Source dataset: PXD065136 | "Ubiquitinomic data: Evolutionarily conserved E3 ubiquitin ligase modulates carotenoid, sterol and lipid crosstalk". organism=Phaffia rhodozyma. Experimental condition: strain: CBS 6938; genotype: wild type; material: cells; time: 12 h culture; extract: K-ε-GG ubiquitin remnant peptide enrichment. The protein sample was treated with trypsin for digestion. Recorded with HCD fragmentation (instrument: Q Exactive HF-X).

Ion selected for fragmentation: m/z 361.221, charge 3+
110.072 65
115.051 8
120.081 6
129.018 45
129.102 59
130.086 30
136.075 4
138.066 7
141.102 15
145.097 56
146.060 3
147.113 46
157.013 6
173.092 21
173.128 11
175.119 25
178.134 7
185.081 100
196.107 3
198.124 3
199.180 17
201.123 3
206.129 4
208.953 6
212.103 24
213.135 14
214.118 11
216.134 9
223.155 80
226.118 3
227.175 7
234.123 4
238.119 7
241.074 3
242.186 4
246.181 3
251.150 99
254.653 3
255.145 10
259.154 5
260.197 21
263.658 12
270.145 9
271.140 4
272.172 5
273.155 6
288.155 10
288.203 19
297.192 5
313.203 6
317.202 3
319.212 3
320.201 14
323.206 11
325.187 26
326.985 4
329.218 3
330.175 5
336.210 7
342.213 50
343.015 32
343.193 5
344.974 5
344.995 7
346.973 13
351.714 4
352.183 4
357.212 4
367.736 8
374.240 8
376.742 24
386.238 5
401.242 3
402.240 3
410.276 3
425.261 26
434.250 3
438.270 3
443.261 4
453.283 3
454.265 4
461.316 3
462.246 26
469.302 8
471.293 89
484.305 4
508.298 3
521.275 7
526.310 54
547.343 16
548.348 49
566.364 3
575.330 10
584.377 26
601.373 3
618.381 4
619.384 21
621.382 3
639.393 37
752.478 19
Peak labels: 110.072 is immonium H; 175.119 is y1; 213.135 is y3^2; 254.653 is y4-H2O^2; 255.145 is y4-NH3^2; 263.658 is y4^2; 288.203 is y2; 320.201 is y5^2; 330.175 is b2; 367.736 is y6-H2O^2; 376.742 is y6^2; 425.261 is y3; 443.261 is b3; 508.298 is y4-H2O; 526.310 is y4; 621.382 is y5-H2O; 639.393 is y5; 752.478 is y6
ID: SK[+114.0429]ILTHIR
Estimated probability: 0.99
Explained intensity: 21%; Cleavages seen: 6 of 7; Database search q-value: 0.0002; Organism: Phaffia rhodozyma; Residues whose order the peaks leave open: S1-K2